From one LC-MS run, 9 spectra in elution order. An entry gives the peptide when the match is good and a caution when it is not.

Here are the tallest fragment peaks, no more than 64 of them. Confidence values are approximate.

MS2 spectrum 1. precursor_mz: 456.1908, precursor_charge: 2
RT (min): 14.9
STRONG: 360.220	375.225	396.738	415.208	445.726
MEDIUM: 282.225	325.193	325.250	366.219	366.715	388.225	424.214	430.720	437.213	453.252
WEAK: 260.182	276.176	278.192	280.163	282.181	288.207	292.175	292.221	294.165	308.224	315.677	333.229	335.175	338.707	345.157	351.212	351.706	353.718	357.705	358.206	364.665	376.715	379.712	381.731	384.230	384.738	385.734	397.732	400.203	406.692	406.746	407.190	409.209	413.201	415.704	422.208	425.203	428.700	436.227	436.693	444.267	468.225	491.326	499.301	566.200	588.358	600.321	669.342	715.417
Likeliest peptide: GSS(+79.97)FQSGR(+6.02)
Est. probability: 60%
Peaks accounted for:
325.193  y3
335.175  y6-H3PO4++
436.227  y4-NH3
453.252  y4
600.321  y5
669.342  y6-H3PO4

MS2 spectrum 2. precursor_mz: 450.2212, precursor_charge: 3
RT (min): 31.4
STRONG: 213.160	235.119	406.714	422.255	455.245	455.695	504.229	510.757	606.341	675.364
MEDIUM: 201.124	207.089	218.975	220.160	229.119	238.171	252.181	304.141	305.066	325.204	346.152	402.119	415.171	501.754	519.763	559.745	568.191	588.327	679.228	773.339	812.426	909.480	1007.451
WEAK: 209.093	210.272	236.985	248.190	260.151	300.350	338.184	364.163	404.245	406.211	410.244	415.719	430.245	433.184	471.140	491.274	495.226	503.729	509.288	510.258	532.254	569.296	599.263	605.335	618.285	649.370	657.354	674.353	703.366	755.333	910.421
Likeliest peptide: LVEPHS(+79.97)PSPSSK(+4.03)
Est. probability: 98%
Peaks accounted for:
201.124  VE-CO internal
213.160  b2
220.160  y2-H2O
229.119  VE internal
235.119  PH internal
238.171  y2
305.066  HS(+79.97) internal
325.204  y3
338.184  y7-H3PO4++
346.152  EPH-H2O internal
364.163  EPH internal
402.119  PHS(+79.97) internal
404.245  y4-H2O
406.714  y8-H3PO4++
422.255  y4
455.245  y9-H3PO4++
491.274  y5-H2O
495.226  y9-H2O++
503.729  b9-H2O++
504.229  y9++
509.288  y5
519.763  y10-H3PO4++
559.745  y10-H2O++
569.296  y11-H3PO4++
588.327  y6-H2O
606.341  y6
618.285  y11++
675.364  y7-H3PO4
755.333  y7-H2O
773.339  y7
812.426  y8-H3PO4
909.480  y9-H3PO4
1007.451  y9

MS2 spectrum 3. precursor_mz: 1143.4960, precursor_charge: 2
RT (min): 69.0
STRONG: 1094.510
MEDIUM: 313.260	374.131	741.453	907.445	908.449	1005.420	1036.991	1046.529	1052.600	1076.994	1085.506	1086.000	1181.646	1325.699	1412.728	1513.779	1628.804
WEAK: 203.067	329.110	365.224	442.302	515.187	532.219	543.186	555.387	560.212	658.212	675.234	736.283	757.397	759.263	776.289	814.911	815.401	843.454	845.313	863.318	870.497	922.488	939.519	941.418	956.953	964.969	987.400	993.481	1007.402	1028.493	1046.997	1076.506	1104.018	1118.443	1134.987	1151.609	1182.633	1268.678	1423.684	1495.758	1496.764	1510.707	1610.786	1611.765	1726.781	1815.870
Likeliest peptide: DSGNWDTSGSELS(+79.97)EGELEK(+4.03)R(+6.02)
Est. probability: 99%
Peaks accounted for:
203.067  b2
313.260  y2
374.131  b4
442.302  y3
532.219  a5
543.186  b5-NH3
555.387  y4
560.212  b5
658.212  b6-NH3
675.234  b6
741.453  y6
757.397  y14-H3PO4++
759.263  b7-NH3
776.289  b7
814.911  y15-H3PO4++
845.313  b8-H2O
863.318  b8
870.497  y7
939.519  y8-H3PO4
964.969  y17-H3PO4++
993.481  y18-H3PO4++
1036.991  y19-H3PO4++
1052.600  y9-H3PO4
1094.510  parent-H3PO4++
1134.987  parent-NH3++
1181.646  y10-H3PO4
1268.678  y11-H3PO4
1325.699  y12-H3PO4
1412.728  y13-H3PO4
1423.684  y12
1510.707  y13
1513.779  y14-H3PO4
1611.765  y14
1628.804  y15-H3PO4
1726.781  y15

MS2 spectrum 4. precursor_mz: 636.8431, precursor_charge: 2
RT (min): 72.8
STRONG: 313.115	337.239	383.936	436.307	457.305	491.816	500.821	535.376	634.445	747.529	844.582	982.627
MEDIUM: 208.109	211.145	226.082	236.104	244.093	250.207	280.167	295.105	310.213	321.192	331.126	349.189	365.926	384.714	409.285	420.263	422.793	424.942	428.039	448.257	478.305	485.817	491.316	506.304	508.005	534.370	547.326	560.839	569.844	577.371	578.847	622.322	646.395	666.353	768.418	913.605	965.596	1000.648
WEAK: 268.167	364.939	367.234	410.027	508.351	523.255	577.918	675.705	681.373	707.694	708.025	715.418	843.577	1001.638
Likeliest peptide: SSSS(+79.97)PLVVVSVK(+4.03)
Est. probability: 95%
Peaks accounted for:
211.145  PL internal
244.093  b3-H2O
250.207  y2
310.213  PLV internal
331.126  b4-H3PO4
337.239  y3
422.793  y8++
436.307  y4
457.305  y9-H3PO4++
500.821  y10-H3PO4++
508.351  PLVVV internal
535.376  y5
634.445  y6
747.529  y7
844.582  y8
913.605  y9-H3PO4

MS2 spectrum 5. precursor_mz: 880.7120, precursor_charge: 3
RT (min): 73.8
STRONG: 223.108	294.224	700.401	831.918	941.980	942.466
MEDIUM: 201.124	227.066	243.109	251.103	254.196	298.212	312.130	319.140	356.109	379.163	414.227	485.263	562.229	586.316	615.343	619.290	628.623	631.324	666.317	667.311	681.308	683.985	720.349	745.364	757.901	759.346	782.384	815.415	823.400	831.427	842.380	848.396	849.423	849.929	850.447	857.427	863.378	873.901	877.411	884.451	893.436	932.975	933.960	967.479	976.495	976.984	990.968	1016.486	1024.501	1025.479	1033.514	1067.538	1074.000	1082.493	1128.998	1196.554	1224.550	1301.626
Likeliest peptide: SYQNS(+79.97)PSS(+79.97)DDGIR(+6.02)PLPEYSTEK(+4.03)
Est. probability: 90%
Competing matches: SYQNS(+79.97)PS(+79.97)SDDGIR(+6.02)PLPEYSTEK(+4.03) (confidence 5%)
Too few site-determining ions to place the modification firmly.
Peaks accounted for for the first candidate:
223.108  a2
251.103  b2
379.163  b3
562.229  b5-H3PO4
615.343  y10++
631.324  y5
700.401  y12++
757.901  y13++
815.415  y14++
849.929  y15-H3PO4++
857.427  y7
893.436  y16-H3PO4++
941.980  y17-H3PO4++
990.968  y17++
1025.479  y18-H3PO4++
1067.538  y9
1082.493  y19-H3PO4++

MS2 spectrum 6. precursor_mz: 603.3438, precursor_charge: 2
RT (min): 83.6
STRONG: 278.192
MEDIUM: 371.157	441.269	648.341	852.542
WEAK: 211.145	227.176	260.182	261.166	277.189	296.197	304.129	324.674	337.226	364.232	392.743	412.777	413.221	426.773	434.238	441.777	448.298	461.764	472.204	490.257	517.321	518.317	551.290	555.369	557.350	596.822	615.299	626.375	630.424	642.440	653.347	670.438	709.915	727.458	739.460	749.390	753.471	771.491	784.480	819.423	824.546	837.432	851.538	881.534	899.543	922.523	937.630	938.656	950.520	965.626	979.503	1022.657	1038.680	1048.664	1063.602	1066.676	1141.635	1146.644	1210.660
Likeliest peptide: LIPGPLS(+79.97)PVAR(+6.02)
Est. probability: 99%
Peaks accounted for:
227.176  b2
364.232  y7-H3PO4++
392.743  y8-H3PO4++
413.221  y7++
441.269  y9-H3PO4++
448.298  y4
490.257  y9++
517.321  y5-H3PO4
615.299  y5
727.458  y7-H3PO4
784.480  y8-H3PO4
837.432  b8-H2O
881.534  y9-H3PO4
979.503  y9

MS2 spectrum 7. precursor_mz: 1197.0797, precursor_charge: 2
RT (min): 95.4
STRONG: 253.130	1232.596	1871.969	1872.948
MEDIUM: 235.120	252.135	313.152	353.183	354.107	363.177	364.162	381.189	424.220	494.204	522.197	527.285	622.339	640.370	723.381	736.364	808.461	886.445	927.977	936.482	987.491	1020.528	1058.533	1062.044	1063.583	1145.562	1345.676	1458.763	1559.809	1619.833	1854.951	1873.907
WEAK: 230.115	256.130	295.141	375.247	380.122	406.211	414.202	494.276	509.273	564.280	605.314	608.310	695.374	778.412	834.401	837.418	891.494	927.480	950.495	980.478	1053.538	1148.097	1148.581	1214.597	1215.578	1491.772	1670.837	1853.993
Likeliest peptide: TAT(+79.97)PAPSQTLISSATYTQIQPH
Est. probability: 95%
Peaks accounted for:
230.115  QT internal
235.120  y2-H2O
253.130  y2
256.130  b3-H3PO4
295.141  PSQ-H2O internal
313.152  PSQ internal
353.183  b4-H3PO4
354.107  b3
363.177  y3-H2O
364.162  y3-NH3
381.189  y3
414.202  PSQT internal
424.220  b5-H3PO4
494.204  a5
494.276  y4
522.197  b5
527.285  PSQTL internal
608.310  b7-H3PO4
622.339  y5
640.370  PSQTLI internal
723.381  y6
736.364  b8-H3PO4
837.418  b9-H3PO4
886.445  y7
927.480  y17-H2O++
927.977  y17-H2O++ isotope
936.482  y17++
950.495  b10-H3PO4
987.491  y8
1020.528  y19++
1058.533  y9
1062.044  y20-H3PO4++
1063.583  b11-H3PO4
1145.562  y10
1148.097  parent-H3PO4++
1215.578  y11-NH3
1232.596  y11
1345.676  y12
1458.763  y13
1559.809  y14
1670.837  y15-NH3
1871.969  y17

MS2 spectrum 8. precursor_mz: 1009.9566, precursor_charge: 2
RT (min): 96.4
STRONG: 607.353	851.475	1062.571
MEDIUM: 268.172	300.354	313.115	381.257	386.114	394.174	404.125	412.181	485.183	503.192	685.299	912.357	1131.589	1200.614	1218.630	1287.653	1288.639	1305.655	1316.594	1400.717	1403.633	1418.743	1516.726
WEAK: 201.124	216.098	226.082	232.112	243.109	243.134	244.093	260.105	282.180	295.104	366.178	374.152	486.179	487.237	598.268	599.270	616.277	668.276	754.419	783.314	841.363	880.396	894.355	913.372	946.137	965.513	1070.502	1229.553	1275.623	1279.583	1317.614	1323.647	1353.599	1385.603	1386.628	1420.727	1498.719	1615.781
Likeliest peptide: ENC(+57.02)VLSSS(+79.97)PNPFPEISR(+6.02)
Est. probability: 99%
Peaks accounted for:
201.124  LS internal
216.098  a2
226.082  b2-H2O
232.112  C(+57.02)V-CO internal
243.134  EI internal
244.093  b2
260.105  C(+57.02)V internal
268.172  y2
374.152  NC(+57.02)V internal
381.257  y3
386.114  b3-H2O
404.125  b3
485.183  b4-H2O
487.237  NC(+57.02)VL internal
503.192  b4
598.268  b5-H2O
607.353  y5
616.277  b5
685.299  b6-H2O
754.419  y6
851.475  y7
965.513  y8
1062.571  y9
1131.589  y10-H3PO4
1218.630  y11-H3PO4
1305.655  y12-H3PO4
1316.594  y11
1403.633  y12
1418.743  y13-H3PO4
1498.719  y13-H2O
1516.726  y13
1615.781  y14

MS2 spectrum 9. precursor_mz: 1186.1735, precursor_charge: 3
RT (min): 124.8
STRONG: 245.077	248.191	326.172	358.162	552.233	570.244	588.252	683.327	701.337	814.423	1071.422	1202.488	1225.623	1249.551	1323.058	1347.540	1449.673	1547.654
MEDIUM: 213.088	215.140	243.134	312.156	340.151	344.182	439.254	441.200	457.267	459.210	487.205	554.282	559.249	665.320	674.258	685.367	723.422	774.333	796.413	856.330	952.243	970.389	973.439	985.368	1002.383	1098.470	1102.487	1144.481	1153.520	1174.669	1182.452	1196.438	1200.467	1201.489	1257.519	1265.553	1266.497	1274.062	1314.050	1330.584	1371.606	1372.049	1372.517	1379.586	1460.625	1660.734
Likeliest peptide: EDIETLILEDS(+79.97)EDENALSIFETNC(+57.02)HSGS(+79.97)PK(+4.03)
Est. probability: 80%
Competing matches: EDIETLILEDS(+79.97)EDENALSIFETNC(+57.02)HS(+79.97)GSPK(+4.03) (confidence 15%)
Too few site-determining ions to place the modification firmly.
Peaks accounted for for the first candidate:
215.140  TL internal
243.134  IE internal
245.077  b2
248.191  y2
326.172  IET-H2O internal
340.151  b3-H2O
344.182  IET internal
358.162  b3
457.267  IETL internal
459.210  a4
487.205  b4
559.249  y5
570.244  b5-H2O
588.252  b5
683.327  b6-H2O
701.337  b6
774.333  y13++
796.413  b7-H2O
814.423  b7
856.330  y7
970.389  y8
973.439  y9-H3PO4
1071.422  y9
1102.487  y10-H3PO4
1144.481  y20-H3PO4++
1153.520  parent-H3PO4+++
1182.452  y10-H2O
1200.467  y10
1249.551  y11-H3PO4
1323.058  y23-H3PO4++
1347.540  y11
1372.049  y23++
1379.586  y24-H3PO4++
1449.673  y13-H3PO4
1460.625  y12
1547.654  y13
1660.734  y14

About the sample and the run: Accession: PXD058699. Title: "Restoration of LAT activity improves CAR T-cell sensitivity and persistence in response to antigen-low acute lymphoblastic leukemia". The sample is from Homo sapiens. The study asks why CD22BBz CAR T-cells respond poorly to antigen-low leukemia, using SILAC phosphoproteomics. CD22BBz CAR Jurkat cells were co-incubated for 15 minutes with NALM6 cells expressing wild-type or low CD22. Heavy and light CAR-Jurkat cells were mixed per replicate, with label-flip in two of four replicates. Sample conditions: strain: Jurkat (CD22BBz CAR clone) co-incubated with NALM6; material: cells; time: 15 min co-incubation; extract: phosphopeptides (TiO2 and Fe-NTA enrichment); fraction: high pH fraction 11. Digestion protease: trypsin. These are HCD spectra acquired on Q Exactive HF-X.